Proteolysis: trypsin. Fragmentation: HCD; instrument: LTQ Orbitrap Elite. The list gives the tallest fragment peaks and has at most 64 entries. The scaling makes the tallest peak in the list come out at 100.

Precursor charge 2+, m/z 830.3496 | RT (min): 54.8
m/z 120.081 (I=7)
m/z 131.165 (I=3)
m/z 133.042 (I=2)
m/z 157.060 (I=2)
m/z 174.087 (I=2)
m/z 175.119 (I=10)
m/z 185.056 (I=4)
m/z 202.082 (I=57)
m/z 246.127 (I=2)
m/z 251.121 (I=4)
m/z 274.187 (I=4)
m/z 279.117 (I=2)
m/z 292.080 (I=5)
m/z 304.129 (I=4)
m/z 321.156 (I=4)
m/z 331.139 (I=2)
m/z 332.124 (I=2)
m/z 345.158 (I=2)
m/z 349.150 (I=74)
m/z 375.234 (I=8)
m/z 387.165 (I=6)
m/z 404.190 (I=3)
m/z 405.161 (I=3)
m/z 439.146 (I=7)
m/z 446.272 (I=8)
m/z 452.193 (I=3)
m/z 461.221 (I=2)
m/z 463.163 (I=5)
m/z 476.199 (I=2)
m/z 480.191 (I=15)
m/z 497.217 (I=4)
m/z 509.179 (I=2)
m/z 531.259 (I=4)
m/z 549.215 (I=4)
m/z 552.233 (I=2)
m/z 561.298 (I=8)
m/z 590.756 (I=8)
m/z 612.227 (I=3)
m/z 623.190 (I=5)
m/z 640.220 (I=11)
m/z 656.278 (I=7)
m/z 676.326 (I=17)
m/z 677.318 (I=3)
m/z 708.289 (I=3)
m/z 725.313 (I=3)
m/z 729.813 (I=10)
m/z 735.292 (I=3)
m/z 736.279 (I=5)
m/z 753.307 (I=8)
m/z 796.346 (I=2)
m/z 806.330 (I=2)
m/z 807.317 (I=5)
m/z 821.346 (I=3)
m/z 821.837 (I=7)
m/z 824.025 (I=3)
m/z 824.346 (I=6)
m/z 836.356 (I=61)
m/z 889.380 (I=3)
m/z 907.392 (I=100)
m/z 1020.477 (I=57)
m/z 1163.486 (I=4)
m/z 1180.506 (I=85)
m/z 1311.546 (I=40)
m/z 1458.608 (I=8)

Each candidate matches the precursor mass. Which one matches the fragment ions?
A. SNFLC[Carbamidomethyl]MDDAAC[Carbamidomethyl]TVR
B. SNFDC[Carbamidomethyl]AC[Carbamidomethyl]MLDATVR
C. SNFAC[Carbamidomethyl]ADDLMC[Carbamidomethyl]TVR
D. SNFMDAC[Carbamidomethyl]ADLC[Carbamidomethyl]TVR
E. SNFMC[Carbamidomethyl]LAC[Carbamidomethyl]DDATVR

The answer is E. Matched b and y ions: 11 for A, 11 for B, 9 for C, 12 for D and 21 for E.

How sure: high, 99%
Fragment matches: {"175.119": "y1", "274.187": "y2", "375.234": "y3", "446.272": "y4", "561.298": "y5", "676.326": "y6", "836.356": "y7", "907.392": "y8", "1020.477": "y9", "1180.506": "y10", "590.756": "y10^2+", "1311.546": "y11", "656.278": "y11^2+", "1458.608": "y12", "729.813": "y12^2+", "202.082": "b2", "349.150": "b3", "480.191": "b4", "640.220": "b5", "753.307": "b6", "824.346": "b7", "889.380": "y8-18", "1163.486": "y10-17", "185.056": "b2-17", "331.139": "b3-18", "332.124": "b3-17", "463.163": "b4-17", "623.190": "b5-17", "735.292": "b6-18", "736.279": "b6-17", "806.330": "b7-18", "807.317": "b7-17", "174.087": "a2", "321.156": "a3", "452.193": "a4", "612.227": "a5", "725.313": "a6", "796.346": "a7", "821.346": "p-18^2+", "821.837": "p-17^2+", "251.121": "int FM-28", "279.117": "int FM", "292.080": "int MC[Carbamidomethyl]", "345.158": "int C[Carbamidomethyl]LA", "405.161": "int MC[Carbamidomethyl]L", "439.146": "int FMC[Carbamidomethyl]", "476.199": "int MC[Carbamidomethyl]LA", "552.233": "int FMC[Carbamidomethyl]L", "120.081": "immonium F", "133.042": "immonium C(cam)"}